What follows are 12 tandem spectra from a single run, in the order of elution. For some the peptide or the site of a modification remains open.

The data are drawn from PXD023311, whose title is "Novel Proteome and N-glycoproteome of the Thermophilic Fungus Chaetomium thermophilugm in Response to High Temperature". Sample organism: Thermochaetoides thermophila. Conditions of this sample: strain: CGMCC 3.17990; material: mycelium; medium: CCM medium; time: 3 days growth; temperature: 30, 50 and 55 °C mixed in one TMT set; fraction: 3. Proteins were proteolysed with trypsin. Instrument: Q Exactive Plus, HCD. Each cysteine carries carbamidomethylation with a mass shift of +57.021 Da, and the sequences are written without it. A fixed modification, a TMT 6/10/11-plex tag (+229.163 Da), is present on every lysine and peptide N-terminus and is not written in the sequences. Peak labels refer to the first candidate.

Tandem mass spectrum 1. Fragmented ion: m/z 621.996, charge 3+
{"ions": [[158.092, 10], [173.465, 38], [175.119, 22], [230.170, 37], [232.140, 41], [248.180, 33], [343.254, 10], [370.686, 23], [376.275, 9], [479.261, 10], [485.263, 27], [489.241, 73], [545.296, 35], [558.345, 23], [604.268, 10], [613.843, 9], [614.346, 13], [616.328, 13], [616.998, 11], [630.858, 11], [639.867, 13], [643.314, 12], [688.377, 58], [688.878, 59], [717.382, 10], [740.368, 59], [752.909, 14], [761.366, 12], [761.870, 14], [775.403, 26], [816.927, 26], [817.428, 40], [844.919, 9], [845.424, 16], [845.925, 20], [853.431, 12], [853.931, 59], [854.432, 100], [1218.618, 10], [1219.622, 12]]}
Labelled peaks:
175.119,y1
232.140,y2
489.241,y5
604.268,y6
545.296,y9^2+
761.366,y13^2+
343.254,b1
775.403,b5
630.858,b8^2+
688.377,b9^2+
816.927,b12^2+
158.092,y1-NH3
616.328,p-NH3^3+
230.170,whole tag
688.878,b9^2+ isotope
761.870,y13^2+ isotope
817.428,b12^2+ isotope
Sequence: IESTDKGAN(deam)GAEGR - 0.80

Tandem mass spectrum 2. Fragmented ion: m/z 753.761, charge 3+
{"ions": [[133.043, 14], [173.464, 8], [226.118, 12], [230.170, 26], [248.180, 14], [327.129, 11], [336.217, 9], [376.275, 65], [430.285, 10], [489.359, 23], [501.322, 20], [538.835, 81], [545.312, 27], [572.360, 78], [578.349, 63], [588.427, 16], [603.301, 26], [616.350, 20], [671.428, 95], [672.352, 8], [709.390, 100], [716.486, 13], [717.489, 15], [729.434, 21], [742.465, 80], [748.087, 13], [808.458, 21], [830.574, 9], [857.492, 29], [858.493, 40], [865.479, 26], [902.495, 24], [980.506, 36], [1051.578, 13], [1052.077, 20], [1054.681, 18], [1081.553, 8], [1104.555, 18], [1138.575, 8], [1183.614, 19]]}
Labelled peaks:
376.275,y1
489.359,y2
588.427,y3
716.486,y4
1054.681,y7
430.285,b2
545.312,b3
616.350,b4
729.434,b5
857.492,b6
748.087,p-NH3^3+
230.170,whole tag
Sequence: SIDAIQPNDPQLQVIK + a sodium ion in place of a proton (+21.982 Da) (site open) - 0.90

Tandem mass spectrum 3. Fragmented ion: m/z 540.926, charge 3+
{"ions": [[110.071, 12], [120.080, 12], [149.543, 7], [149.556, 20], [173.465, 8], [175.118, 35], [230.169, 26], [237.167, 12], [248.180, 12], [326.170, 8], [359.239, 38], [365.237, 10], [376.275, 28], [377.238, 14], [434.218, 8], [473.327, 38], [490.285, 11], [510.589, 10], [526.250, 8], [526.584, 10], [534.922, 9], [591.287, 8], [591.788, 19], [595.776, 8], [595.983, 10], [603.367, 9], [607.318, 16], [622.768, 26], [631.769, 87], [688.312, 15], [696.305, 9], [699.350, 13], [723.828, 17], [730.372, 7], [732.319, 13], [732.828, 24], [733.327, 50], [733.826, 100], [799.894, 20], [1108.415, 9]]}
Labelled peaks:
175.118,y1
359.239,y3
622.768,y11^2+
377.238,b1
534.922,p-H2O^3+
120.080,imm F
230.169,whole tag
Sequence: FPGCGTFEDIAR, carrying a sodium ion in place of a proton (+21.982 Da) at an undetermined site - 0.30

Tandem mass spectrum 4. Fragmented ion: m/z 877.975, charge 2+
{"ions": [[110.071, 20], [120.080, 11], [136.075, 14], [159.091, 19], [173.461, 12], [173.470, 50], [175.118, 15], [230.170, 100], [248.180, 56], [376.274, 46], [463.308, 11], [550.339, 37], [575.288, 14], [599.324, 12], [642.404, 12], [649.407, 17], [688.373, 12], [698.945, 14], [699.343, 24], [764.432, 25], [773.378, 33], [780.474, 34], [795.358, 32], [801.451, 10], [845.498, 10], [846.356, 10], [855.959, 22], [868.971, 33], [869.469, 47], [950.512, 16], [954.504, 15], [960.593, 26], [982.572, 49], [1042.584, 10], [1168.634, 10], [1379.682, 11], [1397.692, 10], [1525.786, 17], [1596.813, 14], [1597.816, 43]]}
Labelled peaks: no ion series assigned
Sequence: not identified

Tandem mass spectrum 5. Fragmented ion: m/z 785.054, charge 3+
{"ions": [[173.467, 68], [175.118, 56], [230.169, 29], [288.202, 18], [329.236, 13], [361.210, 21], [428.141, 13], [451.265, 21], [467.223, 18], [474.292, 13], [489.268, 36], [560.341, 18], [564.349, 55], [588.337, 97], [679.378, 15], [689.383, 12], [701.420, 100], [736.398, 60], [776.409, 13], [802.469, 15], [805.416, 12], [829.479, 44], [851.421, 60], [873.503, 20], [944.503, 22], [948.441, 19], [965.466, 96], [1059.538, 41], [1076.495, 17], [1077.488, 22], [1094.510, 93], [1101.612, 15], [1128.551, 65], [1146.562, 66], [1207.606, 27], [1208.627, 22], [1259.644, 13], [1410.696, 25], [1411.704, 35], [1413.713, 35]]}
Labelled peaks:
175.118,y1
288.202,y2
451.265,y3
564.349,y4
679.378,y5
736.398,y6
851.421,y7
965.466,y8
1094.510,y9
329.236,b1
489.268,b2
588.337,b3
701.420,b4
829.479,b5
944.503,b6
1059.538,b7
1146.562,b8
1259.644,b9
948.441,y8-NH3
1076.495,y9-H2O
1077.488,y9-NH3
1128.551,b8-H2O
560.341,a3
230.169,whole tag
Sequence: VCVLQDDSIENN(deam)GDLYIR - 0.99

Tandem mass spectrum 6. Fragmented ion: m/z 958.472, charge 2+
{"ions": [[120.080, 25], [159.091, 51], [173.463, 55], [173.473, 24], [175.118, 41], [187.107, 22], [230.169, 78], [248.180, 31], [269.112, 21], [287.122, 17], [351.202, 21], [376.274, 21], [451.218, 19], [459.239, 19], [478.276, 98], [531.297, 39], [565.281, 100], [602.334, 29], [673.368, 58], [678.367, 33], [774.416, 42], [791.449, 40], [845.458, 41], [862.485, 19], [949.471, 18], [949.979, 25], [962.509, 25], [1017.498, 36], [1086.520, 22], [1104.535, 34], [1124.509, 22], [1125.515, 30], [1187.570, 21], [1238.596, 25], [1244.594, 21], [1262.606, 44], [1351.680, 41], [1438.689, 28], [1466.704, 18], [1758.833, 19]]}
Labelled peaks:
175.118,y1
478.276,y4
1125.515,y10
1238.596,y11
1351.680,y12
1466.704,y13
565.281,b3
678.367,b4
791.449,b5
862.485,b6
1438.689,b11
949.471,p-H2O^2+
949.979,p-NH3^2+
120.080,imm F
230.169,whole tag
Sequence: GYDIIATACQ(deam)DGFVR - 0.95

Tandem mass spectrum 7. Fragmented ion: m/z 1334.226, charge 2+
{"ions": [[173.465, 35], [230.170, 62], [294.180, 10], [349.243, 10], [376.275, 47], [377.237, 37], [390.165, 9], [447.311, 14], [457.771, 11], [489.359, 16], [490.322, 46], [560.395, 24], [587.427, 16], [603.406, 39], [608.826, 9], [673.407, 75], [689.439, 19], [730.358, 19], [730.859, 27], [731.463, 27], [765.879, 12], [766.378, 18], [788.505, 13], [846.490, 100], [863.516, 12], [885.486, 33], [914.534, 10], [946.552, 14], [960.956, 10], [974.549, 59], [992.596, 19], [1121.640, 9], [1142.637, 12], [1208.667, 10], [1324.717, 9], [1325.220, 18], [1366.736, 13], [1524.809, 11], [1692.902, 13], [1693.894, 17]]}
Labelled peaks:
376.275,y1
489.359,y2
560.395,y3
689.439,y4
788.505,y5
992.596,y7
1121.640,y8
1208.667,y9
1366.736,y11
1524.809,y13
1692.902,y15
377.237,b1
490.322,b2
603.406,b3
731.463,b4
846.490,b5
974.549,b6
1142.637,b8
349.243,a1
946.552,a6
1324.717,p-H2O^2+
1325.220,p-NH3^2+
230.170,whole tag
1693.894,y15 isotope
Sequence: FLLQDQPAGTGTSEGFVEALK at M+1 - 0.99

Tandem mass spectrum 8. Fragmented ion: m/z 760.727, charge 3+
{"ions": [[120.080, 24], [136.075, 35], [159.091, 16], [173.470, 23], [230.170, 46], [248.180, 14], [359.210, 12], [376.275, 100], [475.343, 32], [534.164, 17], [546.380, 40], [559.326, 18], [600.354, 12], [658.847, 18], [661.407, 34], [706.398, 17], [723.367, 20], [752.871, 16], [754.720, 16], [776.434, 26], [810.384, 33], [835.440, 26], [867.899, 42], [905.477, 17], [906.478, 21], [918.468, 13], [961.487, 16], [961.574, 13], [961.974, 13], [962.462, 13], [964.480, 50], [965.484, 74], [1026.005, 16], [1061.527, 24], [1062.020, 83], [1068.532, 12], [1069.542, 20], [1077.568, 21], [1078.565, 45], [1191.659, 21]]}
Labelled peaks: no ion series assigned
Sequence: unknown

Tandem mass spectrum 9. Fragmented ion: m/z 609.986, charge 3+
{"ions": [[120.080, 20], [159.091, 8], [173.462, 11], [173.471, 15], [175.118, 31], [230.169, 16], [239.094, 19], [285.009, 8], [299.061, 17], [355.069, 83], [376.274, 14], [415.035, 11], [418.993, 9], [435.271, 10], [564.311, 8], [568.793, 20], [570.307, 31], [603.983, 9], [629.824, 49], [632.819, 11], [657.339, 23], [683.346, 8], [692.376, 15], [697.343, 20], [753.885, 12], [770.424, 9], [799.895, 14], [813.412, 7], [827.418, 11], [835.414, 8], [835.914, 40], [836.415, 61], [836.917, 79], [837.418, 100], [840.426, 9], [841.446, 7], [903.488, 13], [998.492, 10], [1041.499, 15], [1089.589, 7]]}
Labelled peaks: no ion series assigned
Sequence: unidentified

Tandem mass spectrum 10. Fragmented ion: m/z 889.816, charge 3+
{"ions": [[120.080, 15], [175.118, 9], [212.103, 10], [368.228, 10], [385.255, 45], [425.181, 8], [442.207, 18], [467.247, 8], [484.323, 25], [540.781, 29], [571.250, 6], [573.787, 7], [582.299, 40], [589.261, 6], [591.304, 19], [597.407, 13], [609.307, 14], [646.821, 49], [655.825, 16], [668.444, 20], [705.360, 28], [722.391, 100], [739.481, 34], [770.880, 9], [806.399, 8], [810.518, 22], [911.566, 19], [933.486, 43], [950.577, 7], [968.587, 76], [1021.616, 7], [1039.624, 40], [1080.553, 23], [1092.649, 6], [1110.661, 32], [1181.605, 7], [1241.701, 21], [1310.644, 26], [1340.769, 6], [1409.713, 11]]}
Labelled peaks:
175.118,y1
385.255,y3
484.323,y4
597.407,y5
668.444,y6
739.481,y7
810.518,y8
911.566,y9
968.587,y10
1039.624,y11
1110.661,y12
609.307,b3
722.391,b4
933.486,b6
1080.553,b7
1181.605,b8
1310.644,b9
1409.713,b10
368.228,y3-NH3
950.577,y10-H2O
1021.616,y11-H2O
1092.649,y12-H2O
212.103,internal PN
589.261,internal PNFTE
120.080,imm F
Sequence: YSELPNFTEVM(ox)AAGTAAALVPIR at M+1 - 0.90

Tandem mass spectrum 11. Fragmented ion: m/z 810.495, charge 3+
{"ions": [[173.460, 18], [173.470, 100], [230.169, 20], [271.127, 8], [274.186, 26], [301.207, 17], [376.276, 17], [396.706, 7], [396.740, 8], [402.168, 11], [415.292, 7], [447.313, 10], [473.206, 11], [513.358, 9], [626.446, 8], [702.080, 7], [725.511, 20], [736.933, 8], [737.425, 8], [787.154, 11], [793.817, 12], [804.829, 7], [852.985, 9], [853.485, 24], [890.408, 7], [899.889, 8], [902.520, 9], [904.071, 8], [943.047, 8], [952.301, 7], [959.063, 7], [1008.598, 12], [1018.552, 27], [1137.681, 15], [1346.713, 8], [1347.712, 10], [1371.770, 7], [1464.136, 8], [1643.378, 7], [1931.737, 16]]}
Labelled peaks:
376.276,y1
447.313,y2
415.292,y6^2+
852.985,y14^2+
902.520,y15^2+
959.063,y16^2+
1008.598,y17^2+
301.207,b1
513.358,b3
626.446,b4
725.511,b5
804.829,p-NH3^3+
230.169,whole tag
Sequence: AIVLVPTAELVDQVLAVAK and a sodium ion in place of a proton (+21.982 Da), position not fixed by the fragments - 0.40

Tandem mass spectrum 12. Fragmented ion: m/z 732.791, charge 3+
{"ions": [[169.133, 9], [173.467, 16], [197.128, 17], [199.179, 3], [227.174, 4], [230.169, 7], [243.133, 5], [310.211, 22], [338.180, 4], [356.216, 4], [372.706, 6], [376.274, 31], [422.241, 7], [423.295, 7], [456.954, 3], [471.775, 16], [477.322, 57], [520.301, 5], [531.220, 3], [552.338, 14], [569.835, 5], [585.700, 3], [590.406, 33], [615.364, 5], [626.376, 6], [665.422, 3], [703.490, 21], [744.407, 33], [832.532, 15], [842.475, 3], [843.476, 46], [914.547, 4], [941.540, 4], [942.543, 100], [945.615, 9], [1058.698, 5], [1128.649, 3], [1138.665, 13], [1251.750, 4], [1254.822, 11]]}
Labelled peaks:
376.274,y1
477.322,y2
590.406,y3
703.490,y4
832.532,y5
945.615,y6
1058.698,y7
1254.822,y9
615.364,b4
744.407,b5
843.476,b6
942.543,b7
1138.665,b9
1251.750,b10
914.547,a7
169.133,internal VP-CO
197.128,internal VP
199.179,internal LL-CO
227.174,internal LL
243.133,internal LQ(deam)
310.211,internal PVL
356.216,internal LLQ(deam)
423.295,internal PVLL
552.338,internal PVLLQ(deam)
665.422,internal PVLLQ(deam)L
230.169,whole tag
Sequence: VATNEVVPVLLQ(deam)LLTK - 0.99